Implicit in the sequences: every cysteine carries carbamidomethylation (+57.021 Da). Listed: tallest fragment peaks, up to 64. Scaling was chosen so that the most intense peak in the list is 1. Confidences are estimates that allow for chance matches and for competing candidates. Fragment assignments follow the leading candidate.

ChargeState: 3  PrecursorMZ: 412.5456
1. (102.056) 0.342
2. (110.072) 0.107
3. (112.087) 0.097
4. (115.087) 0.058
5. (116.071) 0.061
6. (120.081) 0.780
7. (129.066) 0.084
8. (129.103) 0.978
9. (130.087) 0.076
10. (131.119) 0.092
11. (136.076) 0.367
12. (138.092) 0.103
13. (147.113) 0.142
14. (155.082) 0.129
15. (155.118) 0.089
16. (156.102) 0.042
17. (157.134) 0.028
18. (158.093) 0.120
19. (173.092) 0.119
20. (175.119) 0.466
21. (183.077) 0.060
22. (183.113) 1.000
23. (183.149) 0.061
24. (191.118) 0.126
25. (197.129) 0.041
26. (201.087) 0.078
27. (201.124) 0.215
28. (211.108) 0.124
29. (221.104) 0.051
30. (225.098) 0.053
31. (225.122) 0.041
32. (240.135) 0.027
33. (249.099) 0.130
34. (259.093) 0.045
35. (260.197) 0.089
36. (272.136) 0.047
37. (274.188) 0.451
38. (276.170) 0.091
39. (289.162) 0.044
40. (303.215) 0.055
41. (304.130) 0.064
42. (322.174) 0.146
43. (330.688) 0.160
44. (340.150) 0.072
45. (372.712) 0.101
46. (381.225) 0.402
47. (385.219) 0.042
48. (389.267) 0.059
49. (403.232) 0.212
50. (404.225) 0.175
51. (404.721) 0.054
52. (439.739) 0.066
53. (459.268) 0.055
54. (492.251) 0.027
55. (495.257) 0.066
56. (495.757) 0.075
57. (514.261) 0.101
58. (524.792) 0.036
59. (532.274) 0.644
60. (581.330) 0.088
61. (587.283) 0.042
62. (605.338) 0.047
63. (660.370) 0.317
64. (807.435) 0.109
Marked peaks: 175.119: y1 | 274.188: y2 | 403.232: y3 | 532.274: y4 | 660.370: y5 | 330.688: y5++ | 807.435: y6 | 404.225: y6++ | 439.739: y7++ | 158.093: y1-NH3 | 385.219: y3-H2O | 514.261: y4-H2O | 322.174: y5-NH3++ | 495.257: y8-H2O++ | 211.108: b2-H2O | 340.150: b3-H2O | 102.056: a1 | 201.124: a2 | 173.092: internal EA-CO | 183.077: internal EA-H2O | 201.087: internal EA | 259.093: internal EE | 276.170: internal FK | 112.087: immonium R-NH3 | 120.081: immonium F | 495.757: y8-H2O++ isotope
Sequence: EVEAFKEEVR
Reliability: 0.99
Elemental formula: C54H86N14O19; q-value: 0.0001; Neutral mass: 1234.615 Da

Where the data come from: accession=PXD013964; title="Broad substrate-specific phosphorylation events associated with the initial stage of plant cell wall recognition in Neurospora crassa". The sample originates from Neurospora crassa. Sample details: strain: FGSC 2489; genotype: wild type; medium: Vogel's salts, pre-grown on 2% sucrose; treatment: D-xylose; dose: 2 mM; time: 2 minute. Protein cleavage by trypsin. The instrument was Q Exactive.